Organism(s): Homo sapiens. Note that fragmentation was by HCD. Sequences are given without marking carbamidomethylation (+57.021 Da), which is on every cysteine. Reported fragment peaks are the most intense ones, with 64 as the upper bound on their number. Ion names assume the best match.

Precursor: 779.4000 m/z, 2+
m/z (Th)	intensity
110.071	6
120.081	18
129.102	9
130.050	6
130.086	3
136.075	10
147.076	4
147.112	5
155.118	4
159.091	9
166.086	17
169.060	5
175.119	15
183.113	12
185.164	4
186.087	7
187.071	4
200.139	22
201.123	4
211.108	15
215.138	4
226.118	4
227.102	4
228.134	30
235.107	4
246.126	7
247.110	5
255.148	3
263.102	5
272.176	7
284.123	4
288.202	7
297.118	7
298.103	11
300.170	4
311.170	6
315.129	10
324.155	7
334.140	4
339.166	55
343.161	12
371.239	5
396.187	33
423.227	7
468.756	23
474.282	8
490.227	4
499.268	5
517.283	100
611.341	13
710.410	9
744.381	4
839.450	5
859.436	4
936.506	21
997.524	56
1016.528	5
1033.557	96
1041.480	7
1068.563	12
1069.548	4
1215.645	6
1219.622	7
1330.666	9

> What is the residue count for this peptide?
13 residues.

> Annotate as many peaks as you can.
175.119 y(1); 288.202 y(2); 474.282 y(3); 611.341 y(4); 710.410 y(5); 839.450 y(6); 936.506 y(7); 468.756 y(7)^2; 1033.557 y(8); 517.283 y(8)^2; 1219.622 y(10); 211.108 b(2); 339.166 b(3); 396.187 b(4); 1016.528 y(8)-NH3; 183.113 a(2); 311.170 a(3); 169.060 int GE-H2O; 186.087 int QG; 187.071 int GE; 200.139 int VQ-CO; 227.102 int EP; 228.134 int VQ; 272.176 int WL-CO; 284.123 int GEP; 297.118 int QGE-H2O; 300.170 int WL; 315.129 int QGE; 324.155 int EPP; 423.227 int PPEV; 110.071 imm H; 159.091 imm W

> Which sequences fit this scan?
(pyro)-QVQGEPPEVHWLR
P(correct): 0.90

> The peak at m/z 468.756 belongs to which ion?
The peak at m/z 468.756 is assigned to y(7)^2, which represents the last 7 residues (PEVHWLR), charge 2+.